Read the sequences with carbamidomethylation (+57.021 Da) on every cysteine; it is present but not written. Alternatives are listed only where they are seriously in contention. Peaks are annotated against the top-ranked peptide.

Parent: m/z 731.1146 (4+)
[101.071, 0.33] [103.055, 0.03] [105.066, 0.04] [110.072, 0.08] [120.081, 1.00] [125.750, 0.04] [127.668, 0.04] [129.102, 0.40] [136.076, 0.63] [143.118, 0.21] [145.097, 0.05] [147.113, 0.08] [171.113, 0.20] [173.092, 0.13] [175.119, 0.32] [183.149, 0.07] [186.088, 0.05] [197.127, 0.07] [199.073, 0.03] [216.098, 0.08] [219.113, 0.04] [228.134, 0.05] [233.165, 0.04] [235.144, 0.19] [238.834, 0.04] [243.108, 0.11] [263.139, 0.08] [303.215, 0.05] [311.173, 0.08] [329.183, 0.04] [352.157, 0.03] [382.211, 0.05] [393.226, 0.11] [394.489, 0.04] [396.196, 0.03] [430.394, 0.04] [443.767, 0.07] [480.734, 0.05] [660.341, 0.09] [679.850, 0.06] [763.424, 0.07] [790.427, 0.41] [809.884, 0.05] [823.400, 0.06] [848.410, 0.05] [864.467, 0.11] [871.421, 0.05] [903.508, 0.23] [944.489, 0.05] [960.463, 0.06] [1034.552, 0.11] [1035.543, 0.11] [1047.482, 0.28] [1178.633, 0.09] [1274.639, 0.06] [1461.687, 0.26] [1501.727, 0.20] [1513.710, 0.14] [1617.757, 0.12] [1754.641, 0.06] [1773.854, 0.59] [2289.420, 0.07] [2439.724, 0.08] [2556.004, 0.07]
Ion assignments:
| m/z | ion |
|---|---|
| 175.12 | y1 |
| 303.22 | y2 |
| 660.34 | y5 |
| 823.40 | y6 |
| 960.46 | y7 |
| 480.73 | y7++ |
| 1047.48 | y8 |
| 1274.64 | y10 |
| 1617.76 | y13 |
| 1773.85 | y15 |
| 171.11 | b2 |
| 1513.71 | y12-NH3 |
| 1501.73 | b15-H2O |
| 143.12 | a2 |
| 186.09 | int QG |
| 216.10 | int SQ |
| 219.11 | int FA |
| 228.13 | int LN |
| 243.11 | int NQ |
| 101.07 | Q immonium |
| 110.07 | H immonium |
| 120.08 | F immonium |
| 136.08 | Y immonium |
Proposed peptide: GLNQGEFAAFLGVSQQNLSHYENNKR, very likely
Modified residues: none | Monoisotopic mass: 2920.4216 Da | Precursor mass error: +2.6 ppm | Bonds covered: 10 of 25 | Protein match: Peptidase S24-like protein (TPHV1_30110, A0A0B7GZ27) | Position in protein: 14-39 | Measured neutral mass: 2920.429 Da | Residues whose order the peaks leave open: G1-L2, N3-L11, G12-V13, S14-Q16, N17-L18, E22-N24

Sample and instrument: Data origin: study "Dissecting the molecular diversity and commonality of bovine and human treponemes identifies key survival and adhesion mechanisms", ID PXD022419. Recorded for this sample: material: cell pellet. The proteins had been digested by trypsin. The instrument in this experiment was Q Exactive.